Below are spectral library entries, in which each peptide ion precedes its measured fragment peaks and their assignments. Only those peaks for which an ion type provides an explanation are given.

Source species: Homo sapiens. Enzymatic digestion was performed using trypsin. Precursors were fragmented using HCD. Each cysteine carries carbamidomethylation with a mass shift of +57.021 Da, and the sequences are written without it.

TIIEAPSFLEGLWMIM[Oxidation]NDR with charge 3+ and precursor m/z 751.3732
1151.524 = 1866 y(9)
981.423 = 2859 y(7)
917.426 = 3435 y(7)-CH4SO
795.342 = 3486 y(6)
731.352 = 4028 y(6)-CH4SO
664.305 = 4114 y(5)
574.287 = 1149 int PSFLE
551.223 = 2517 y(4)
528.292 = 667 b(5)
404.187 = 528 y(3)
328.222 = 869 b(3)
310.213 = 665 b(3)-H2O
290.141 = 510 y(2)
245.132 = 456 int MI
243.134 = 2542 int IE
215.139 = 6377 b(2)
197.129 = 645 b(2)-H2O
187.144 = 10000 a(2)
185.092 = 476 int PS
175.118 = 5005 y(1)
171.112 = 891 int GL
159.091 = 7939 imm. W
158.092 = 521 y(1)-NH3
120.081 = 5308 imm. F
104.053 = 1910 imm. M
102.055 = 536 imm. E
Conf.: 99%

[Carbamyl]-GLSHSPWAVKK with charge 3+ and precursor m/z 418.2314
815.478 = 265 y(7)
728.447 = 473 y(6)
520.788 = 361 y(9)^2 iso1
520.283 = 292 y(9)^2
445.313 = 1576 y(4)
374.274 = 324 y(3)
275.207 = 1495 y(2)
257.197 = 373 y(2)-H2O
214.119 = 383 b(2)
159.091 = 3291 imm. W
147.113 = 6318 y(1)
130.086 = 3347 y(1)-NH3
129.102 = 10000 y(1)-H2O
110.071 = 2202 imm. H
101.035 = 1145 b(1)
Conf.: 99%